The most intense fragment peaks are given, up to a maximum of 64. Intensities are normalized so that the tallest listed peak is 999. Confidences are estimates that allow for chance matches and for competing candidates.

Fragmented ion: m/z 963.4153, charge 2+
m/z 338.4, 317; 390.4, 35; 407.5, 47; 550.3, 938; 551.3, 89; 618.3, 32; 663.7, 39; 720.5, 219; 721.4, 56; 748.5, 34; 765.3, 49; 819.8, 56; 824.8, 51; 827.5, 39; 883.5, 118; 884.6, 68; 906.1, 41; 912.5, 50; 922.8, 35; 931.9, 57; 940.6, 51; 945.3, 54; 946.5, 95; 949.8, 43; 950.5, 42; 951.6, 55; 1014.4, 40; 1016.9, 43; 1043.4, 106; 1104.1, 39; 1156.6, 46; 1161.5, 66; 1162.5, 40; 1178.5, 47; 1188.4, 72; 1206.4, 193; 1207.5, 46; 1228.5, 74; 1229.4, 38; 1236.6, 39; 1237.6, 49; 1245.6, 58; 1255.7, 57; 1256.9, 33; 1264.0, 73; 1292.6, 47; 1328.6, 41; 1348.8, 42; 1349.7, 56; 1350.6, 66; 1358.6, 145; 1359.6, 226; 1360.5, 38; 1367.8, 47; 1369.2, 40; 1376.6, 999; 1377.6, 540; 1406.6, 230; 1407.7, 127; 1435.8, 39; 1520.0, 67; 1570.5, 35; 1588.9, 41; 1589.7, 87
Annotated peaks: 1376.6 [b12] | 550.3 [y4] | 1377.6 [b12 M+1] | 338.4 [y2] | 1406.6 [y12] | 1359.6 [b12-NH3] | 720.5 [y6] | 1206.4 [b10] | 1358.6 [b12-H2O] | 1407.7 [y12 M+1] | 883.5 [y7] | 1043.4 [b9] | 551.3 [y4 M+1] | 1188.4 [b10-H2O] | 884.6 [y7 M+1] | 1161.5 [y9] | 1245.6 [b11-H2O] | 721.4 [y6 M+1] | 1349.7 [y11] | 912.5 [b8] | 765.3 [b7] | 1178.5 [a10] | 1292.6 [y10] | 1207.5 [b10 M+1] | 1162.5 [y9 M+1] | 1360.5 [b12-NH3 M+1]
Proposed peptides: {"YDQLGGMM[+15.9949]MYGIPDYR": "confident, 98%"}
Modifications: oxidation on M8; Elemental formula: C84H124N20O26S3; Monoisotopic mass: 1924.8158 Da; Precursor error: +0.1 ppm; Bond coverage: 9 of 15; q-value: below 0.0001

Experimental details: The study's record names Bathymodiolus thermophilus and Bathymodiolus azoricus. Recorded for this sample: material: gill tissue. Digestion: trypsin. Low-resolution MS/MS; allow 0.5 m/z on fragment masses.